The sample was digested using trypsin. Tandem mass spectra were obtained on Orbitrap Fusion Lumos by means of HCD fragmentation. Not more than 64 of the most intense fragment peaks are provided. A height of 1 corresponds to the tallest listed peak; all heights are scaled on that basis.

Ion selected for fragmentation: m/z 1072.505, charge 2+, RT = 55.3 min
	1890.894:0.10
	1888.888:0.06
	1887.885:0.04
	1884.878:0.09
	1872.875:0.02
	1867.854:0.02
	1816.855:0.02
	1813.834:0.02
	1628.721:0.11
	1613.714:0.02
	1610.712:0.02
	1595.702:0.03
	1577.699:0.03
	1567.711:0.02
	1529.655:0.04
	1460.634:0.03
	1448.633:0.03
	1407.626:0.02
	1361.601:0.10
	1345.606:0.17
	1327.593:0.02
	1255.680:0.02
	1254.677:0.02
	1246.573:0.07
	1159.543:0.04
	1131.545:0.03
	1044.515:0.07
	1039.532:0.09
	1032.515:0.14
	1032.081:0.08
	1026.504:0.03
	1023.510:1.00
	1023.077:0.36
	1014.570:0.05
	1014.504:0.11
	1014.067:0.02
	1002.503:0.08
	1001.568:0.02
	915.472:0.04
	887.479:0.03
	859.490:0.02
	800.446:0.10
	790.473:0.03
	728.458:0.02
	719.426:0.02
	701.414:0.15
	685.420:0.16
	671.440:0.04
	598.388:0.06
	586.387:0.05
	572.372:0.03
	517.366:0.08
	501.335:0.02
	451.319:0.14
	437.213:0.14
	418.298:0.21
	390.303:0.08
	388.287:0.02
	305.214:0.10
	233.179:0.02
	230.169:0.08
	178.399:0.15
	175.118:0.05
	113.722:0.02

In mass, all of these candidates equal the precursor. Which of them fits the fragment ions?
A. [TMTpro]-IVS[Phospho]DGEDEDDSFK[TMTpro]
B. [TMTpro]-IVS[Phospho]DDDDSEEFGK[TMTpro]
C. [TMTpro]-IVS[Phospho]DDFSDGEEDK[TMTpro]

Best fit: A
Matched b and y ions stand at 11 for A, 5 for B and 5 for C.

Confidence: firm, 99%
Labelled peaks: parent-H3PO4 2+ 1023.510 | b1 418.298 | y9 1345.606 | y3 685.420 | b4-H3PO4 701.414 | y1 451.319 | y12-H3PO4 1628.721 | y4 800.446 | b10-H3PO4 1361.601 | intact tag 305.214 | b7-H3PO4 1002.503 | b2 517.366 | a1 390.303 | y6 1044.515 | b9-H3PO4 1246.573 | y2 598.388 | b3-H3PO4 586.387 | y11-H3PO4 1529.655 | y7 1159.543 | y5 915.472 | b6-H3PO4 887.479 | b11-H3PO4 1448.633 | y10 1460.634 | b12-H3PO4 1595.702 | b8-H3PO4 1131.545 | y6-H2O 1026.504 | y9-H2O 1327.593